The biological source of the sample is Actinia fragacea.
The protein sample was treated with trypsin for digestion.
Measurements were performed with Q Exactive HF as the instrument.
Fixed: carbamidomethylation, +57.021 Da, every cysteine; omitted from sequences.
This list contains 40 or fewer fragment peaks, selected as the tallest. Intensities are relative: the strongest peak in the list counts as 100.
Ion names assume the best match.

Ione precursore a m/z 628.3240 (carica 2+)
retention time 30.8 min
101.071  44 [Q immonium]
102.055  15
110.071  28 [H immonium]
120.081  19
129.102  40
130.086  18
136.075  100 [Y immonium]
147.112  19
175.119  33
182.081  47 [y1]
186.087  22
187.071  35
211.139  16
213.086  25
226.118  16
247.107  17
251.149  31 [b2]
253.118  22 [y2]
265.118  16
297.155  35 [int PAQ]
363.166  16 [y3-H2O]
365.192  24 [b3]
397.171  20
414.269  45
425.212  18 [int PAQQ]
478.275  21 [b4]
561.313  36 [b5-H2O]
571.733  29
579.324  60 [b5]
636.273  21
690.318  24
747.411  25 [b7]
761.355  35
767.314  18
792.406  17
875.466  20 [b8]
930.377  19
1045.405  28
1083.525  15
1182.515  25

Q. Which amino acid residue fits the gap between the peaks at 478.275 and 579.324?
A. A difference of 101.049 is observed; it matches threonine (T), residue mass 101.048.

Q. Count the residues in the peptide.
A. A total of 11 residues.

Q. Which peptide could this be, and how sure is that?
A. {"LHNLTPAQQAY": "99%"}

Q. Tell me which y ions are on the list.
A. y1 and y2.

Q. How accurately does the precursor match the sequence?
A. With a calculated m/z of 628.3251, the error comes to -1.8 ppm.

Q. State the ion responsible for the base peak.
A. Peak m/z 136.075 -> Y immonium: the immonium ion of tyrosine.